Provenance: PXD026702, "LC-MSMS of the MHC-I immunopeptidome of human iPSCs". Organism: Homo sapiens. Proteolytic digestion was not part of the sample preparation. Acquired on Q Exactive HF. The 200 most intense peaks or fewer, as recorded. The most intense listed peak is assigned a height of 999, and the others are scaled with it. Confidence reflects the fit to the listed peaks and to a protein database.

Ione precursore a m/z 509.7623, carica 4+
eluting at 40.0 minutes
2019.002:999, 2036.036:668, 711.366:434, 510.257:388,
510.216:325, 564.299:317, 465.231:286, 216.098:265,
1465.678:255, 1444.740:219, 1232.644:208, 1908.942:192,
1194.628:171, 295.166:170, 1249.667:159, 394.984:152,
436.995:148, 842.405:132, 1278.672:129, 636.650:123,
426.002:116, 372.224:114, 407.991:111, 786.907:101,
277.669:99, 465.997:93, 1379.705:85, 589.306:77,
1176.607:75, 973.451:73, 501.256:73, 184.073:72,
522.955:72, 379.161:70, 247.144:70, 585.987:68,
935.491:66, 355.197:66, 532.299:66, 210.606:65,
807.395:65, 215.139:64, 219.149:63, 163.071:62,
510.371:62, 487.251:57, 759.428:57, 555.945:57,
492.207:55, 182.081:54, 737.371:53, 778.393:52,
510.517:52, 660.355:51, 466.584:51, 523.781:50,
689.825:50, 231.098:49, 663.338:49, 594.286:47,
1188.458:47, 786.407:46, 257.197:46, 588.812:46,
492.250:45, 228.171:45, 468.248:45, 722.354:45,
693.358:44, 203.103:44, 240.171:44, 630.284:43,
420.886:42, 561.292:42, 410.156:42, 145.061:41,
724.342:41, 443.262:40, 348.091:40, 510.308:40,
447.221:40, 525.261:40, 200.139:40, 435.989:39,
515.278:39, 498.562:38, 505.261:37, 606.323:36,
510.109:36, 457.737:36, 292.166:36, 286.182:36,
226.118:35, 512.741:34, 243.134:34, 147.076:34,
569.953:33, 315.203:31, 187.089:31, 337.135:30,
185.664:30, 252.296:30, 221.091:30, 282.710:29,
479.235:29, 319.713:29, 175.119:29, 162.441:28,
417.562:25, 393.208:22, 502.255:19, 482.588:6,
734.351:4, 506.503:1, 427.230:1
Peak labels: precursor = 2036.036; y7 = 711.366; y6 = 564.299; y5 = 465.231; y13 = 1465.678; b10 = 1194.628; y8 = 842.405; y17³⁺ = 636.650; b3 = 372.224; b5-NH3²⁺ = 277.669; b10-NH3²⁺ = 589.306; y9 = 973.451; b8 = 935.491; b9²⁺ = 532.299; y2 = 163.071; b9-NH3²⁺ = 523.781; y12²⁺ = 689.825; b11²⁺ = 663.338; b13²⁺ = 786.407; b2 = 257.197; b10-H2O²⁺ = 588.812; b8²⁺ = 468.248; y7-H2O = 693.358; b2-NH3 = 240.171; int MMF = 410.156; y2-H2O = 145.061; y13-H2O²⁺ = 724.342; b4 = 443.262; y5-H2O = 447.221; precursor-H2O⁴⁺ = 505.261; b5²⁺ = 286.182; int VKS = 315.203; y4 = 337.135
Rank 1: KKDAKSNYKMMFVKSSGS
Match probability: 99%
Elemental formula: C88H146N24O27S2; Monoisotopic mass: 2035.0231 Da; Precursor error: -1.5 ppm; Cleavages seen: 14 of 17; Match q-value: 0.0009; Organism: Homo sapiens; Precursor neutral mass: 2035.020 Da; Order taken from the database: N7-Y8, G17-S18